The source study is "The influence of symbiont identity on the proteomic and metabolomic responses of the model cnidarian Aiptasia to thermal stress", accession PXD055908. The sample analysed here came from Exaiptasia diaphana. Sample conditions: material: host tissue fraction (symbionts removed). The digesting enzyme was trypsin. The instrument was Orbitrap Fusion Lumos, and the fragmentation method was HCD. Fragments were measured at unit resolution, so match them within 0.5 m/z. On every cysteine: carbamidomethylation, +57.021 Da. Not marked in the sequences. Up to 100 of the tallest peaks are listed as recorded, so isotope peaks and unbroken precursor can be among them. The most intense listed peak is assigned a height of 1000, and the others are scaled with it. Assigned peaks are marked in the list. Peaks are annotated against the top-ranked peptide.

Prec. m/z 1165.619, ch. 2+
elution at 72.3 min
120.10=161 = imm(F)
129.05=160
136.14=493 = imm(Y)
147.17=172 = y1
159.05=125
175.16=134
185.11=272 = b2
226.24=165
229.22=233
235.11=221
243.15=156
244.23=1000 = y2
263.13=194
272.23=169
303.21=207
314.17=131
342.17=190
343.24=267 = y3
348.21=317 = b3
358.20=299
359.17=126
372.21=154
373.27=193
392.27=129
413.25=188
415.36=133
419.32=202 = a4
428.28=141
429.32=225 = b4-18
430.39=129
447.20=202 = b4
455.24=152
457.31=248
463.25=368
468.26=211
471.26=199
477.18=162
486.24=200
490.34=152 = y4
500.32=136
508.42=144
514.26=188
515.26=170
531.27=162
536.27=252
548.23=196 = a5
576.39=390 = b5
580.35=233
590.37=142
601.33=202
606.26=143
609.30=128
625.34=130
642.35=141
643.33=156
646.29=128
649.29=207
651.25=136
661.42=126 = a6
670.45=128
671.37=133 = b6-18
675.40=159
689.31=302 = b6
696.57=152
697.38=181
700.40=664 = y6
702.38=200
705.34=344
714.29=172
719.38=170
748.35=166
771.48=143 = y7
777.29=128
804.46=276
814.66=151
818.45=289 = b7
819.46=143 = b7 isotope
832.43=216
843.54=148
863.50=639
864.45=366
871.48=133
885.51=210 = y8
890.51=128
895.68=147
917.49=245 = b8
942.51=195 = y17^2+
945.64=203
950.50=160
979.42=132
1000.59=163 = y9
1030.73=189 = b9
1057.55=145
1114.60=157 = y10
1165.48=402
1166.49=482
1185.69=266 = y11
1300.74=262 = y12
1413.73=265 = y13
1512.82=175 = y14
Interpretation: LAYVEIEVLDANDNAPIFVPK (confident)
Modifications: none
Elemental formula: C108H168N24O33
Bonds covered: 18 of 20
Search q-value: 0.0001
From protein: Uncharacterized protein (A0A913X7I8)
Taxon: Exaiptasia diaphana